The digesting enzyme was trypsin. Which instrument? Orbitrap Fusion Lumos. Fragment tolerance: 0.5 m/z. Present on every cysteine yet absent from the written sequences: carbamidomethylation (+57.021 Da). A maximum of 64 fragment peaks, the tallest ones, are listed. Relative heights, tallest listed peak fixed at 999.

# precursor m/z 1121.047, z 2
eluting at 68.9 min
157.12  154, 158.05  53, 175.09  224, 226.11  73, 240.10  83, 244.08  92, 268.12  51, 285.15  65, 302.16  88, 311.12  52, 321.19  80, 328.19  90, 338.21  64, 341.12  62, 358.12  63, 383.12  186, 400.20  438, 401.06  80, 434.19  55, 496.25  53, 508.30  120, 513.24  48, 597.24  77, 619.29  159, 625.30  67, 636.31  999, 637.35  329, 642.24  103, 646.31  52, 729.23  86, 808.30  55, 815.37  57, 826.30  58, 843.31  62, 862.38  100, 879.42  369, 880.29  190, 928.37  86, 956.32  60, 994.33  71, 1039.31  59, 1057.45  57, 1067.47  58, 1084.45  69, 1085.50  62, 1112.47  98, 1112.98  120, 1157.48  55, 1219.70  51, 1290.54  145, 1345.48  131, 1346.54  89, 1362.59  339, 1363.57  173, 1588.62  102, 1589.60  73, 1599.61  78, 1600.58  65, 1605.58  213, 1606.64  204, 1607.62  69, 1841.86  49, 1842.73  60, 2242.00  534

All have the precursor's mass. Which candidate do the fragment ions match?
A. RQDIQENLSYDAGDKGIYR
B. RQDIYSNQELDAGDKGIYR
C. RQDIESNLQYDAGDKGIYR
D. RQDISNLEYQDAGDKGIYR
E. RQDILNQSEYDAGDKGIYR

Which one? C, RQDIESNLQYDAGDKGIYR.

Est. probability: 99%
Explained peaks:
y1 175.09
y2 338.21
y4 508.30
y5 636.31
y7 808.30
y8 879.42
y9 994.33
y10 1157.48
y14 1599.61
y16 1841.86
b2 285.15
b3 400.20
b4 513.24
b5 642.24
b6 729.23
b7 843.31
b8 956.32
b9 1084.45
b11 1362.59
b14 1605.58
y1-H2O 157.12
y2-NH3 321.19
y3-NH3 434.19
y5-NH3 619.29
y8-NH3 862.38
b2-NH3 268.12
b3-NH3 383.12
b4-NH3 496.25
b5-NH3 625.30
b7-NH3 826.30
b9-NH3 1067.47
b11-NH3 1345.48
b14-NH3 1588.62
a7 815.37
a8 928.37
a10 1219.70
parent-NH3++ 1112.98
b3 iso1 401.06
y5 iso1 637.35
y8 iso1 880.29
b11-NH3 iso1 1346.54
b11 iso1 1363.57
b14-NH3 iso1 1589.60
y14 iso1 1600.58
b14 iso1 1606.64
y16 iso1 1842.73